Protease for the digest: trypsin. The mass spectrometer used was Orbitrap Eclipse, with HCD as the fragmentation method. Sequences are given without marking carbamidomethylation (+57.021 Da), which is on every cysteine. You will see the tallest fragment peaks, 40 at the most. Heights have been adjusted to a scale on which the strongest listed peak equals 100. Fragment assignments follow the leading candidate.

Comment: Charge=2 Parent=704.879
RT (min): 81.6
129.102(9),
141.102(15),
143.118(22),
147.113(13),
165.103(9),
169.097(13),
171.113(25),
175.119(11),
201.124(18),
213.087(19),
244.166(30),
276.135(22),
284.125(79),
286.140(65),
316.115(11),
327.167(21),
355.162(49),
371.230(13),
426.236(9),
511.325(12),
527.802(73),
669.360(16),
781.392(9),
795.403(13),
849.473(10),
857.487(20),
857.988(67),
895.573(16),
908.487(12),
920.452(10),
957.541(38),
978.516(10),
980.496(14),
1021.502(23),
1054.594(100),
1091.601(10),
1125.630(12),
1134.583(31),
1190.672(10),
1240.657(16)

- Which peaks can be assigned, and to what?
  - 147.113: y1 +K
- 957.541: y8
- 1054.594: y9 +P
- 527.802: y9(2+)
- 1125.630: y10 +A
- 1240.657: y11 +D
- 669.360: y12(2+) +P
- 169.097: b2 +AP
- 284.125: b3 +D
- 355.162: b4 +A
- 129.102: y1-H2O
- 141.102: a2
- 327.167: a4
- 213.087: int(PD)

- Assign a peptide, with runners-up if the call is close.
  APDAPPWTELAIK, confident, 99%

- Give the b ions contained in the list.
  b2, b3 and b4.

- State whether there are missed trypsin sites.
  Zero.